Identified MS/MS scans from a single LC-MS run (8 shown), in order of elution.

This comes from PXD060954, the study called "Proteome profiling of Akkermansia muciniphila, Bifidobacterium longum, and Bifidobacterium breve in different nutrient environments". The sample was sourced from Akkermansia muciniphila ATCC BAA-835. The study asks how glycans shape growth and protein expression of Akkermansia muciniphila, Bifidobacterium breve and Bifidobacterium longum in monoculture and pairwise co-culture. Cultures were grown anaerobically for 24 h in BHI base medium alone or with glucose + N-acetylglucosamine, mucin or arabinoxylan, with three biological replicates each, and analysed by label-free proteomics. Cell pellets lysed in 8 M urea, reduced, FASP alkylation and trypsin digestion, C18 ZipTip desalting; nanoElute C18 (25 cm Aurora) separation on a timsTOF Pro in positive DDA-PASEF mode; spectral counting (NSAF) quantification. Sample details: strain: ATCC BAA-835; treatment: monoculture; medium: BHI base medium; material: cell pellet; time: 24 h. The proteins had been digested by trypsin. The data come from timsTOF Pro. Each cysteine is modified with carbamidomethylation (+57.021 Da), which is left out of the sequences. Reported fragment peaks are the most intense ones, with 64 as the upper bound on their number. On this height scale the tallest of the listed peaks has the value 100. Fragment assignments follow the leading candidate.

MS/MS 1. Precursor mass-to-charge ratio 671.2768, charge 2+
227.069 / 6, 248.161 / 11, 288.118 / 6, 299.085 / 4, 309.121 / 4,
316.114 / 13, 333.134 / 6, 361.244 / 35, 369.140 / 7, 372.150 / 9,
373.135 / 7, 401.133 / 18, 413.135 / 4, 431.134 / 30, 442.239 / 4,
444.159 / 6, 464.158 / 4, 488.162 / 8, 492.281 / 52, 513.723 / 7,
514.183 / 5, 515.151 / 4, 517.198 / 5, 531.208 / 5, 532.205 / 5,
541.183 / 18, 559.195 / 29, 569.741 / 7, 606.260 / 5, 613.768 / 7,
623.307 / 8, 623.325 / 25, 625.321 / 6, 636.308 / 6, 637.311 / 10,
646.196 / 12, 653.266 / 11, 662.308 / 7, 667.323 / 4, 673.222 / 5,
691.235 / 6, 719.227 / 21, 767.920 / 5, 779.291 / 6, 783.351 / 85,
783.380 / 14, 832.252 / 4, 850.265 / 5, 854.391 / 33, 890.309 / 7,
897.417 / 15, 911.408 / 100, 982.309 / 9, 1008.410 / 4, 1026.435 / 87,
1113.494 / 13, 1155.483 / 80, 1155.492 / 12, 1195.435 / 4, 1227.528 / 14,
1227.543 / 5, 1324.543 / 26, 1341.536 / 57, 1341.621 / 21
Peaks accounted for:
248.161 → y2
361.244 → y3
492.281 → y4
623.325 → y5
783.351 → y6
854.391 → y7
911.408 → y8
1026.435 → y9
513.723 → y9^2
1155.483 → y10
613.768 → y11^2
316.114 → b3
431.134 → b4
488.162 → b5
559.195 → b6
719.227 → b7
850.265 → b8
1195.435 → b11
569.741 → y10-NH3^2
413.135 → b4-H2O
541.183 → b6-H2O
832.252 → b8-H2O
288.118 → a3
691.235 → a7
1341.536 → precursor
373.135 → AEDG internal
Candidates:
* DAEDGACMMLTK	99%
Looks chimeric with: INSENFGQFER (2+, m/z 670.81): y5 636.308, y6 783.380, y7 897.417, y9 1113.494, y10 1227.528

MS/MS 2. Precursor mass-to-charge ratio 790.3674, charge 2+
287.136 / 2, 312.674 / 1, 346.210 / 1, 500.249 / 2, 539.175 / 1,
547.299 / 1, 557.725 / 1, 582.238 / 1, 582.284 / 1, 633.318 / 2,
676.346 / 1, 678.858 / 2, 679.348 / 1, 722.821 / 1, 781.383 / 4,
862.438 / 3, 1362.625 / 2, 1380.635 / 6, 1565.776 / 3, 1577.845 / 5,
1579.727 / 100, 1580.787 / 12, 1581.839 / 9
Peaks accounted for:
547.299 → y5
862.438 → y8
500.249 → y9^2
1380.635 → y12
287.136 → b3
1362.625 → y12-H2O
1579.727 → precursor
Candidates:
* AQSMYHDSLAFGPR	90%

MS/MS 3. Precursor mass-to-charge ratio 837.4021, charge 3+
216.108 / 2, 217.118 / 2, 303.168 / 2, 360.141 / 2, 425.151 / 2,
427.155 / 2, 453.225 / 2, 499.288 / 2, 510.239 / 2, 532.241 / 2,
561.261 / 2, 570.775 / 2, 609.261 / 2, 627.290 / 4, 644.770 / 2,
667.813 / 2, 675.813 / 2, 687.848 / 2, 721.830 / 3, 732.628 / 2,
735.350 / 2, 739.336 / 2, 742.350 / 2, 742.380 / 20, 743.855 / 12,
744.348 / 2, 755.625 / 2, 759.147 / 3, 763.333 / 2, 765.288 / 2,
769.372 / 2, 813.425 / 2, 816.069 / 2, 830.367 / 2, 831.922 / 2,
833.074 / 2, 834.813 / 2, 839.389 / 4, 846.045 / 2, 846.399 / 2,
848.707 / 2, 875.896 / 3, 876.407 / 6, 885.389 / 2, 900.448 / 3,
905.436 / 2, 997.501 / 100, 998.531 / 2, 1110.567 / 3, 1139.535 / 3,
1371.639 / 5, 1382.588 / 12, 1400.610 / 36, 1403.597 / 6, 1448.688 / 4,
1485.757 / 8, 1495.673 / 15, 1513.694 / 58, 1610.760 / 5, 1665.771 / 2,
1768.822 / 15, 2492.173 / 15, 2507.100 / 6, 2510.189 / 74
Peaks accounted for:
532.241 → y4
742.380 → y6
813.425 → y7
900.448 → y8
997.501 → y9
905.436 → b8
453.225 → b8^2
1139.535 → b10
627.290 → b11^2
1400.610 → b12
1513.694 → b13
1610.760 → b14
1768.822 → b16
561.261 → b10-H2O^2
1382.588 → b12-H2O
1495.673 → b13-H2O
875.896 → b16-H2O^2
876.407 → b16-NH3^2
816.069 → precursor-CH4SO^3
2510.189 → precursor
425.151 → YNM[Oxidation] internal
Candidates:
* EALDKYNAAYNM[Oxidation]LPSAPINDQR	90%

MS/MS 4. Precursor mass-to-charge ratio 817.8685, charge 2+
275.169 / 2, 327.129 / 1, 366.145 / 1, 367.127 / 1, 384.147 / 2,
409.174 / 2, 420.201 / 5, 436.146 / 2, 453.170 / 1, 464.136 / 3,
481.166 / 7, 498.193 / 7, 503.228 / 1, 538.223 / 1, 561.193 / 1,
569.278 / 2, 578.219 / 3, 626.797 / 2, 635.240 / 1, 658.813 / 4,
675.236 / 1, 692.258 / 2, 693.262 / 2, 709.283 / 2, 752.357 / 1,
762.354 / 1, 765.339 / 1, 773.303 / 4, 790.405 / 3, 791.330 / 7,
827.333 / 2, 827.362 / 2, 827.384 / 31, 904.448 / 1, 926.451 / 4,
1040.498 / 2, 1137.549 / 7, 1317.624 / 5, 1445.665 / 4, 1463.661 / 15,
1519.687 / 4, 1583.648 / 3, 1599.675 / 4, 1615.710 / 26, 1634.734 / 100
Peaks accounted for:
420.201 → y4
827.384 → y7
926.451 → y8
1040.498 → y10
1137.549 → y11
569.278 → y11^2
1463.661 → y14
384.147 → b4
498.193 → b5
709.283 → b8
1445.665 → y14-H2O
366.145 → b4-H2O
367.127 → b4-NH3
481.166 → b5-NH3
578.219 → b6-NH3
635.240 → b7-NH3
692.258 → b8-NH3
791.330 → b9-NH3
1634.734 → precursor
327.129 → PDN internal
538.223 → PDNPGG internal
Candidates:
* NGPDNPGGVPFYGMGR	90%

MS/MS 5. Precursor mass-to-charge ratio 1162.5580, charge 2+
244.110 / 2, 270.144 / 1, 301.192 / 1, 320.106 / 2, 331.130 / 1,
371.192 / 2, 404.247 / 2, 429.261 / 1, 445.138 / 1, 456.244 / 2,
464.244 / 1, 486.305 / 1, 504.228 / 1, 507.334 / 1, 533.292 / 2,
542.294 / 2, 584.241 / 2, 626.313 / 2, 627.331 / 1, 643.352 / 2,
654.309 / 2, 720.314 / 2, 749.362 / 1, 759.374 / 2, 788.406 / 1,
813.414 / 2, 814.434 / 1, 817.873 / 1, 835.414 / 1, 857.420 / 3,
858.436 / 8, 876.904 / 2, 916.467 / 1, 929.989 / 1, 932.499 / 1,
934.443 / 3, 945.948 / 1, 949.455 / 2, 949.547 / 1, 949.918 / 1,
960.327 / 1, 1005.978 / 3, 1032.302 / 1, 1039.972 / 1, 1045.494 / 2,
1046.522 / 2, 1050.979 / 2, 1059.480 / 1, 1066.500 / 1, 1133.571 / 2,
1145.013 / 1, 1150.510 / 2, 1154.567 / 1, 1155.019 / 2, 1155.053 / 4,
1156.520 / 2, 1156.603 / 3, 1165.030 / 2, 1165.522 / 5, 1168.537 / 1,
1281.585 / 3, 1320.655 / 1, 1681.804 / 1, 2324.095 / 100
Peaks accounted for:
404.247 → y4
533.292 → y5
749.362 → y7
934.443 → y9
1168.537 → y11
1281.585 → y12
1681.804 → y15
542.294 → b6
643.352 → b7
857.420 → b9
1156.603 → b11
1150.510 → y11-H2O
626.313 → b7-NH3
2324.095 → precursor
Candidates:
* GASVINTDVWLSM[Oxidation]GQESEGLSK	90%

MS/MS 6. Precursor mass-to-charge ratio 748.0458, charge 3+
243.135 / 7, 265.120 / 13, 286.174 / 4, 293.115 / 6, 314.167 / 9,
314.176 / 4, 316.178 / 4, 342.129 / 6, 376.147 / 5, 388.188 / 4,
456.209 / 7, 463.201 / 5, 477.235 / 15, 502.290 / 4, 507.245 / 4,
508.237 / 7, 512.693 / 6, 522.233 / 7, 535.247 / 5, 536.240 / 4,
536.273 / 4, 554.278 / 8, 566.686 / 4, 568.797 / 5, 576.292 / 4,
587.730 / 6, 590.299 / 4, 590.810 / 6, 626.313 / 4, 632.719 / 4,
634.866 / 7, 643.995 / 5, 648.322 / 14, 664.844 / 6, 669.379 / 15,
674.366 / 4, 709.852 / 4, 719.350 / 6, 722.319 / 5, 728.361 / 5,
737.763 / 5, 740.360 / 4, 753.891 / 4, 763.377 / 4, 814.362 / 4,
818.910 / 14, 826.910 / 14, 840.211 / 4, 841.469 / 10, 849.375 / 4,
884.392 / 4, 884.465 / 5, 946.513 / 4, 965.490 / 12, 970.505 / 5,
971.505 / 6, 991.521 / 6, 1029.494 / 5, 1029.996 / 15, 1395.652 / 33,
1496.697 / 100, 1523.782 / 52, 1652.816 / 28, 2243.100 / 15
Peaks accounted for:
669.379 → y5
841.469 → y7
970.505 → y8
1523.782 → y13
1652.816 → y14
826.910 → y14^2
1029.494 → y17^2
314.167 → b3
477.235 → b4
719.350 → b6
753.891 → y13-NH3^2
286.174 → a3
342.129 → EPD internal
554.278 → PDELV internal
Candidates:
* AIEYIEPDELVEATPHFIR	90%

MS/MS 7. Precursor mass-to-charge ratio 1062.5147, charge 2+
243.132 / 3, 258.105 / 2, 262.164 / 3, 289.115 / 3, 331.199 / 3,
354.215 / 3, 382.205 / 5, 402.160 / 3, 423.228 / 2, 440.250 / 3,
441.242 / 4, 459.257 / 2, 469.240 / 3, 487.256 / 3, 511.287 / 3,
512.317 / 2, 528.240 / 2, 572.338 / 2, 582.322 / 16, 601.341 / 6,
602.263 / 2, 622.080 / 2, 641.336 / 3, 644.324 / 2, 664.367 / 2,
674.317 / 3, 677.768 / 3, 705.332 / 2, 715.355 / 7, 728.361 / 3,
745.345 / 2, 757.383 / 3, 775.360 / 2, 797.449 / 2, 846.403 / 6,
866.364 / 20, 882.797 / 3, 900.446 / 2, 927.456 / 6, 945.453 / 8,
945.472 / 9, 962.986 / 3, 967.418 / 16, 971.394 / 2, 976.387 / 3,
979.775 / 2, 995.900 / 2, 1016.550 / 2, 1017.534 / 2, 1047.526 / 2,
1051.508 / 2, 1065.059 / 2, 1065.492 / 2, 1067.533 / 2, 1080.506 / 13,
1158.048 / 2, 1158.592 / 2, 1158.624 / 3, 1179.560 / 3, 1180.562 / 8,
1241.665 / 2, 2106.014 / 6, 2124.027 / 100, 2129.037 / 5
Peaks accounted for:
331.199 → y3
866.364 → y7
967.418 → y8
1080.506 → y9
1179.560 → y10
705.332 → y12^2
962.986 → y17^2
487.256 → b6
715.355 → b8
846.403 → b9
945.472 → b10
382.205 → b5-H2O
469.240 → b6-H2O
582.322 → b7-H2O
927.456 → b10-H2O
459.257 → a6
2124.027 → precursor
Candidates:
* AAGSLSIDMVVLTPDCYSPK	90%

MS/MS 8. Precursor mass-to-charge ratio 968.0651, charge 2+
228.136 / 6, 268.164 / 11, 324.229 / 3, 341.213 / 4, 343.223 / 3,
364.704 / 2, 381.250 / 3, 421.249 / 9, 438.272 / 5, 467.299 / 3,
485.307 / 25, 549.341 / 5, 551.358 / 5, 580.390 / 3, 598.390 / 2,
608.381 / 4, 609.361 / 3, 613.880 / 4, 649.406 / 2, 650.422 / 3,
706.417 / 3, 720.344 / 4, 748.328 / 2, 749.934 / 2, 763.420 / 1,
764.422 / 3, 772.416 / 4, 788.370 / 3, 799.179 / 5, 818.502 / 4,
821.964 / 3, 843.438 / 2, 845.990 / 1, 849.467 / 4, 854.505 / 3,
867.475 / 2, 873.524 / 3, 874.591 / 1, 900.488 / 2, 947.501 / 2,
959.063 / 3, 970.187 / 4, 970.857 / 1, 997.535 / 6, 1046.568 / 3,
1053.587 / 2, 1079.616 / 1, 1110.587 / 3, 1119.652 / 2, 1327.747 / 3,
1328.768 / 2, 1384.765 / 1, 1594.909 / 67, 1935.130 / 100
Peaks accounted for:
485.307 → y4
598.390 → y5
947.501 → y8
1046.568 → y9
1327.747 → y12
1384.765 → y13
1594.909 → y15
854.505 → y16^2
228.136 → b2
341.213 → b3
438.272 → b4
551.358 → b5
608.381 → b6
818.502 → b8
845.990 → y16-NH3^2
421.249 → b4-NH3
959.063 → precursor-H2O^2
1935.130 → precursor
268.164 → PIG internal
324.229 → LPI internal
381.250 → LPIG internal
Candidates:
* LNLPIGPLAVDYAIPIQK	99%